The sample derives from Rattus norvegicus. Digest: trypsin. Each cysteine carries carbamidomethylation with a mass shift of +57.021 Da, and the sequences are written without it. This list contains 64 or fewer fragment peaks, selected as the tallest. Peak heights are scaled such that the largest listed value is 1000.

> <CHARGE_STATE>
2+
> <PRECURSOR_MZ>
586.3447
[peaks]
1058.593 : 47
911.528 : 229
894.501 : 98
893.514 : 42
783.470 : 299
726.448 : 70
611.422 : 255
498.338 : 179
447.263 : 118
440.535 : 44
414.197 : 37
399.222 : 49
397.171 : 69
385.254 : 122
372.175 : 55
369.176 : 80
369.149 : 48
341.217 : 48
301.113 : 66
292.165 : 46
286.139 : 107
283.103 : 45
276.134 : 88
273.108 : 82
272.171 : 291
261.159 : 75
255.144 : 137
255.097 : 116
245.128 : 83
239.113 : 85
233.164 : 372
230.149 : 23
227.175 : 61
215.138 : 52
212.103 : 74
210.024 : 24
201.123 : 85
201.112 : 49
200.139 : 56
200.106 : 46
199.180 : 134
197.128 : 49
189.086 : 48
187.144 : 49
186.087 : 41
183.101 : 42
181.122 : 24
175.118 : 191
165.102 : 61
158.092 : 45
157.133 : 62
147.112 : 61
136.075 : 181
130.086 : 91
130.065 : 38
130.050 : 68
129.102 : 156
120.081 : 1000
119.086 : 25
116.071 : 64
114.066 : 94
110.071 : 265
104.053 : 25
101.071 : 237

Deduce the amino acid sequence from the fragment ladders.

The 2+ precursor ion, m/z 586.3447, has neutral mass 1170.675 Da.

Beginning at water plus a proton (19.018), read the y ions from the C-terminus:
y1 175.118: +156.100 = R
y2 272.171: +97.053 = P
y3 385.254: +113.083 = L/I
y4 498.338: +113.084 = L/I
y5 611.422: +113.084 = L/I
y6 726.448: +115.026 = D
y7 783.470: +57.022 = G
y8 911.528: +128.058 = Q
y9 1058.593: +147.065 = F
The whole peptide (MH+) lies 113.09 above the last y ion, matching L/I

LFQGDILLPR is the matched peptide, and its calculated mass is 1170.676 Da. These steps cannot tell L from I.

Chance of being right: 99%
Interpreted peaks:
ion	m/z
y1	175.118
y2	272.171
y3	385.254
y4	498.338
y5	611.422
y6	726.448
y7	783.470
y8	911.528
y9	1058.593
b2	261.159
y1-NH3	158.092
y2-NH3	255.144
y8-H2O	893.514
y8-NH3	894.501
y8-H2O²⁺	447.263
a2	233.164
int QG	186.087
int IL-CO	199.180
int IL	227.175
int FQ	276.134
int GDI	286.139
int QGD	301.113
int GDIL	399.222
int QGDI	414.197
immonium Q	101.071
immonium F	120.081